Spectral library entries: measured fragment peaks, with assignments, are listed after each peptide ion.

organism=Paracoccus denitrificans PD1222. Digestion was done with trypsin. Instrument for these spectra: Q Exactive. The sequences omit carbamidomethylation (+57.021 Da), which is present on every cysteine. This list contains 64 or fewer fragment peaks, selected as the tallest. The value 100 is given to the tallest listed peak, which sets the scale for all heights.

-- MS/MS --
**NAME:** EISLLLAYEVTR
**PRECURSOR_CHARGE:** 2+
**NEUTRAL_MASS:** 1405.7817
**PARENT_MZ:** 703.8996
101.072/4;
102.056/14 a1;
104.053/7;
110.072/8;
120.081/28;
129.067/6;
129.103/7;
133.043/5;
136.076/15 Imm-Y;
143.118/6;
147.113/4;
155.119/5;
159.092/6;
170.093/4;
173.129/13 internal-IS-CO;
175.119/36 y1;
183.078/14;
183.149/5;
185.164/5;
187.072/4;
197.128/18;
199.181/7 internal-LL-CO;
201.124/24 internal-IS;
215.139/94 a2;
219.112/7;
225.123/13 b2-H2O;
227.175/6 internal-LL;
227.478/6;
243.133/30 b2;
244.165/27;
259.143/5 y2-NH3;
270.145/4;
276.166/6 y2;
294.146/12;
296.198/6 internal-ISL-H2O;
298.213/5 internal-LLA;
312.155/42 b3-H2O;
314.208/18 internal-ISL;
319.122/15;
330.166/21 b3;
366.714/5;
375.237/13 y3;
379.233/6;
397.244/5;
407.228/15;
425.240/45 b4-H2O;
443.249/23 b4;
474.286/6;
475.288/12;
504.280/12 y4;
538.322/14 b5-H2O;
556.336/6 b5;
667.341/40 y5;
738.379/97 y6;
761.139/5;
851.462/100 y7;
939.553/13;
964.546/65 y8;
966.543/5;
1077.635/8 y9;
1164.666/52 y10
How sure: 99%

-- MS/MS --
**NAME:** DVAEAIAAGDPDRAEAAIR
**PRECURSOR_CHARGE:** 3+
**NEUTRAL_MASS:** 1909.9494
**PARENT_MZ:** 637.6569
141.066/7;
142.086/7;
147.113/6;
155.082/9;
158.092/9 y1-NH3;
169.098/8;
171.113/10 internal-VA;
171.149/85;
173.092/7 internal-AE-CO;
175.119/24 y1;
186.088/16;
187.108/88 a2;
199.144/73;
201.087/29 internal-AE;
212.103/6;
215.103/53 b2;
215.135/8;
217.137/10;
244.092/7 internal-AGD;
268.166/5;
270.181/17;
272.124/27 internal-AEA;
285.156/8;
286.139/23 b3;
339.203/9;
357.176/8;
377.197/6;
381.211/8;
384.225/8;
393.733/13 y7(2+);
415.183/13 b4;
430.278/9 y4;
445.753/30;
486.218/13 b5;
488.177/6;
489.163/13;
499.773/100 y9(2+);
585.798/16 y11(2+);
589.276/7;
591.352/41;
621.316/28 y12(2+);
629.798/16;
640.379/42;
656.834/67 y13(2+);
660.312/6;
673.814/6;
692.399/11;
713.376/45 y14(2+);
720.370/6;
730.354/10;
748.895/50 y15(2+);
771.419/11;
793.448/10;
812.451/8;
813.422/30 y16(2+);
821.417/13;
823.373/8;
848.935/47 y17(2+);
886.444/7;
890.499/76;
924.428/6;
1004.543/15;
1033.514/8;
1075.580/36
How sure: 99%

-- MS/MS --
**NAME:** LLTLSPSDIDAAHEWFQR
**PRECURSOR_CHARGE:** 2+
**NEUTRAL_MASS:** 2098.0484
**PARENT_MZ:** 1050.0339
175.119/15 y1;
186.545/9;
187.145/10 internal-LT-CO;
199.181/13 a2;
201.086/10;
201.124/10 internal-LS;
204.135/11;
215.139/15 internal-LT;
227.175/39 b2;
237.123/12;
265.118/13;
284.160/9 internal-TLS-H2O;
302.170/11 internal-TLS;
304.867/9;
310.212/18 b3-H2O;
314.173/9;
328.224/41 b3;
331.201/11;
397.246/18;
400.257/61;
450.247/9 y3;
484.273/9;
636.331/12 y4;
685.349/32;
786.366/34 y13(2+);
834.384/10;
867.422/18;
936.950/13 y16(2+);
1044.512/12 y8;
1091.477/12;
1159.520/11 y9;
1220.527/13;
1272.641/13;
1349.544/52;
1448.641/19;
1519.663/35;
1571.730/100 y13;
1573.716/39;
1618.741/18;
1658.737/34
How sure: 99%